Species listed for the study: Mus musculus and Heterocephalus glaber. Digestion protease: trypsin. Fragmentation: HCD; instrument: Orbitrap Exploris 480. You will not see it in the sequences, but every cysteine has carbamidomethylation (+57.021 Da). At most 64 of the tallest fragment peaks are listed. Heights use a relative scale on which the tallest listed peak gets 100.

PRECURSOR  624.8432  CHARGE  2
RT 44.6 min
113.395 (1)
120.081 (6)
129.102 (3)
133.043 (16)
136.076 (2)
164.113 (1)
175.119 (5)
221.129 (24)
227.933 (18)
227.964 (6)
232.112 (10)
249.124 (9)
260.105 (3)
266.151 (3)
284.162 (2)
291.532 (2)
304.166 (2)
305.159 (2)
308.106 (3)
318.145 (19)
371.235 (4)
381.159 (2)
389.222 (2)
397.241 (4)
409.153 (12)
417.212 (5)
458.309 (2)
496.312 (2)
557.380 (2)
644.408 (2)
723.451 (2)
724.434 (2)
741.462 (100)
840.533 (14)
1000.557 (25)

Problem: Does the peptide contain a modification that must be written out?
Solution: No, nothing to report.

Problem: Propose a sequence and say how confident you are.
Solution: TFCVPSVIVAR 0.99

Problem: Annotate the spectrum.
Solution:
| m/z | ion |
|---|---|
| 741.462 | y7 |
| 1000.557 | y9 |
| 221.129 | a2 |
| 133.043 | immonium C(cam) |
| 840.533 | y8 |
| 409.153 | b3 |
| 232.112 | CV-CO internal |
| 249.124 | b2 |
| 120.081 | immonium F |
| 175.119 | y1 |
| 371.235 | y7++ |
| 260.105 | CV internal |
| 266.151 | VPS-H2O internal |
| 308.106 | FC internal |
| 557.380 | y5 |
| 644.408 | y6 |
| 724.434 | y7-NH3 |
| 381.159 | a3 |
| 458.309 | y4 |
| 496.312 | PSVIV internal |
| 284.162 | VPS internal |
| 723.451 | y7-H2O |

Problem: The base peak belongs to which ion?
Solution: The m/z 741.462 peak is y7, meaning the last 7 residues (PSVIVAR), charge 1+.

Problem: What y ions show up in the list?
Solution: y1, y4, y5, y6, y7, y8 and y9.

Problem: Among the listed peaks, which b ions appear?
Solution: b2 and b3.